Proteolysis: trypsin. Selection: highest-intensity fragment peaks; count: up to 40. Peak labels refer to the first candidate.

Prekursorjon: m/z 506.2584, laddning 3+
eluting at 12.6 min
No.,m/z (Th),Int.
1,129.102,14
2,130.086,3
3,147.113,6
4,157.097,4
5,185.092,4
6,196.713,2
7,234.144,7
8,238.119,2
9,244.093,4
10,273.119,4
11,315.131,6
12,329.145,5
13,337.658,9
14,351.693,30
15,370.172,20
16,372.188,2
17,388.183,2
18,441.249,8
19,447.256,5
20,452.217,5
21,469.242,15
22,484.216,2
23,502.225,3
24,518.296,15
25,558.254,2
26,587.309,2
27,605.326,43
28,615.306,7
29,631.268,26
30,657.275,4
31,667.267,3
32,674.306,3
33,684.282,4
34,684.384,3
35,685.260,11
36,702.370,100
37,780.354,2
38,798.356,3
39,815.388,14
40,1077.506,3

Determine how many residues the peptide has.
Peptide length = 15 residues.

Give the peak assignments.
147.113 y1 +K; 234.144 y2 +S; 447.256 y4 +NV; 518.296 y5 +A; 605.326 y6 +S; 702.370 y7 +P; 351.693 y7^2; 388.183 b4; 502.225 b5 +N; 631.268 b6 +E; 815.388 b8 +AL; 129.102 y1-H2O; 130.086 y1-NH3; 587.309 y6-H2O; 370.172 b4-H2O; 484.216 b5-H2O; 798.356 b8-NH3; 157.097 internal PS-CO; 185.092 internal PS; 244.093 internal NE; 273.119 internal SAN; 315.131 internal NEA; 372.188 internal KNE; 469.242 internal PSANV

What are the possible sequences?
* GSDKNEALPSANVSK (0.99)

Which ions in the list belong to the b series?
b4, b5, b6 and b8.

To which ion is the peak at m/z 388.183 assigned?
The peak at m/z 388.183 is assigned to b4, which represents the first 4 residues (GSDK), charge 1+.

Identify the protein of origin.
Chitin synthase (SMACR_03109, A0A8S8ZZ70), residues 777 to 791.